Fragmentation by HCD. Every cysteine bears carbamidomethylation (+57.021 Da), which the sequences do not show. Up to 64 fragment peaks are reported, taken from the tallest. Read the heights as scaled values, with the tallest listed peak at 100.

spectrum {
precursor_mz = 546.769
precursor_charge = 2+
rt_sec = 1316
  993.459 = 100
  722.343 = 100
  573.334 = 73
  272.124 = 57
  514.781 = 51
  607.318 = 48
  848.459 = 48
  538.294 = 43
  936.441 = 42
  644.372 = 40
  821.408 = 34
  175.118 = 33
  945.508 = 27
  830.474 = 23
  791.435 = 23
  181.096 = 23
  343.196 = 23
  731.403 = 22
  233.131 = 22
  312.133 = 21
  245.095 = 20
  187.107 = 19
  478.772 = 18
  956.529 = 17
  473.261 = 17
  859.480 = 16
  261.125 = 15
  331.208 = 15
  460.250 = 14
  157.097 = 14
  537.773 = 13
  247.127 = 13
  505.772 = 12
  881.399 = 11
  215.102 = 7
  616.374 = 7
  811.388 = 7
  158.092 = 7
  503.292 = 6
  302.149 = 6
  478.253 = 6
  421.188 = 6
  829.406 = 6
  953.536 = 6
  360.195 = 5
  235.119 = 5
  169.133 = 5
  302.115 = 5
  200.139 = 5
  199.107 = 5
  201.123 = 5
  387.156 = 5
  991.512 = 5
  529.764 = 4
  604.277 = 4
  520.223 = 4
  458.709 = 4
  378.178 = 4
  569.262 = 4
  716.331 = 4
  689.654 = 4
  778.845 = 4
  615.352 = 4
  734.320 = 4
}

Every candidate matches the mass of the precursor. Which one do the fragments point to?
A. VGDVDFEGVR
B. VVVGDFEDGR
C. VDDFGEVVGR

(A)
Matches (b and y ions) = 10 for A, 2 for B and 4 for C.

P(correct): 99%
Annotated peaks:
y9: 993.459
y6: 722.343
b3: 272.124
y5: 607.318
y8: 936.441
y7: 821.408
y1: 175.118
y3: 331.208
y4: 460.250
b2: 157.097
y1-NH3: 158.092